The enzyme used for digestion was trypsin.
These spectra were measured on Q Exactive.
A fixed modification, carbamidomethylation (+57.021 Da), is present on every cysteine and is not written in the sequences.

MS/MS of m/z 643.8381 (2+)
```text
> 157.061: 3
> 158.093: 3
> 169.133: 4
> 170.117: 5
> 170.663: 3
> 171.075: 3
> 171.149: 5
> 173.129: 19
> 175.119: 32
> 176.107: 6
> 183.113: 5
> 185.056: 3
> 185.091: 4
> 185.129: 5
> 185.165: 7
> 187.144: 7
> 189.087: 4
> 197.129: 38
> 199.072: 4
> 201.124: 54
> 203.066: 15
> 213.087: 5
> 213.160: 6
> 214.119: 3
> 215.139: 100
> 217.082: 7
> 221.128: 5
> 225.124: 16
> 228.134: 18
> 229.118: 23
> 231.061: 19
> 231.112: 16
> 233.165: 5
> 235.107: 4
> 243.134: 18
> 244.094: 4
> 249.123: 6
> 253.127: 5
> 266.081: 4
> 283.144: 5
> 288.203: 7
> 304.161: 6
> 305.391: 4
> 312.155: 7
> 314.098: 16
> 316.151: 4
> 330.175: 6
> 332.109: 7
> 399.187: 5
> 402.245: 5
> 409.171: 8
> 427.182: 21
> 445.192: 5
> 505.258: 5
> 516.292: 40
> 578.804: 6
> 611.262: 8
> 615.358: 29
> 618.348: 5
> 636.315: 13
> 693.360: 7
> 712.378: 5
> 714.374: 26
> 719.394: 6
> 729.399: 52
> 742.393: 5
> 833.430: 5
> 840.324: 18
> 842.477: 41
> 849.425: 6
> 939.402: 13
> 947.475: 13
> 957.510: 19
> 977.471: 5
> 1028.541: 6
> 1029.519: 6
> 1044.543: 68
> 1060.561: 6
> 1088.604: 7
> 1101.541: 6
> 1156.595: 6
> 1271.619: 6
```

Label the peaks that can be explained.
- 175.12: y1
- 288.20: y2
- 402.25: y3
- 516.29: y4
- 615.36: y5
- 729.40: y6
- 842.48: y7
- 957.51: y8
- 1044.54: y9
- 243.13: b2
- 445.19: b4
- 158.09: y1-17
- 712.38: y6-17
- 225.12: b2-18
- 312.16: b3-18
- 427.18: b4-18
- 215.14: a2
- 173.13: int IS-28
- 183.11: int IS-18
- 185.06: int SD-18
- 201.12: int IS
- 203.07: int SD
- 214.12: int NV
- 228.13: int LN
- 229.12: int DL
- 316.15: int ISD

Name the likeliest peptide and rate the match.
* EISDLNVNNLR: 99%

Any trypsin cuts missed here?
None were missed.

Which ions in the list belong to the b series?
b2 and b4.

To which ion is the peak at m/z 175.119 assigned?
The signal at m/z 175.119 corresponds to y1, namely the last residue (R), charge 1+.